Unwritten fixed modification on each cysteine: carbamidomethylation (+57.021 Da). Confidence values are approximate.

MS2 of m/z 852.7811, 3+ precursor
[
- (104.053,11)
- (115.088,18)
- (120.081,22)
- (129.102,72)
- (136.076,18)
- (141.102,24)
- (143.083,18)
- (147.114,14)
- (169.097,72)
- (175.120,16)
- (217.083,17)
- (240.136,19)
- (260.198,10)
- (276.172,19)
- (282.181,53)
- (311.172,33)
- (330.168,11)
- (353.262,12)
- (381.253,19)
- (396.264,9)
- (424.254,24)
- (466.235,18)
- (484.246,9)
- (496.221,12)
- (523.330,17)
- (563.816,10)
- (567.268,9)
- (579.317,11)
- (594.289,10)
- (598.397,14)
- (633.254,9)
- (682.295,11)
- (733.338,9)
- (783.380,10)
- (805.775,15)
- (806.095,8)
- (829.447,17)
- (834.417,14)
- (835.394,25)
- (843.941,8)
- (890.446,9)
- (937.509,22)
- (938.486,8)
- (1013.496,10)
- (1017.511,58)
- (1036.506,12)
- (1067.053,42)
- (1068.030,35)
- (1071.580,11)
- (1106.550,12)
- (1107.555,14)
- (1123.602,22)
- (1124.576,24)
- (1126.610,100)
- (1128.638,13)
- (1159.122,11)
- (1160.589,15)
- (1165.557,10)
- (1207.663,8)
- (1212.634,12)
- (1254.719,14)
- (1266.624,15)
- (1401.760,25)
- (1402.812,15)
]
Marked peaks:
- imm. M, 104.053
- a2, 115.088
- imm. F, 120.081
- y1-H2O, 129.102
- b2, 143.083
- y1, 147.114
- b3, 240.136
- y2, 260.198
- internal PAL, 282.181
- b4, 311.172
- internal PALV, 381.253
- a5, 396.264
- b5, 424.254
- b6, 523.330
- y11^2, 563.816
- y6, 598.397
- y18^2, 937.509
- y19^2, 1017.511
- y20^2, 1067.053
- y21^2, 1123.602
- y11, 1126.610
- y22^2, 1159.122
- y23^2, 1207.663
- y12, 1254.719
- y13, 1401.760
Peptide: AAPALVCGNAMVFKPSENTPLGALK
Confidence in the match: 99%
Modifications: only the fixed ones
Cleavages seen: 12 of 24

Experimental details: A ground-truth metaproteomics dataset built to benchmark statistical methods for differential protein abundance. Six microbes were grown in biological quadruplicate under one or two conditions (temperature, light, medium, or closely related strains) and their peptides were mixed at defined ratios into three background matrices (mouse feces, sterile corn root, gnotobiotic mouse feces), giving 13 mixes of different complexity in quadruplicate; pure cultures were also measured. Proteins were proteolysed with trypsin. Mass spectrometer: Orbitrap Exploris 480. Fragmentation method: HCD.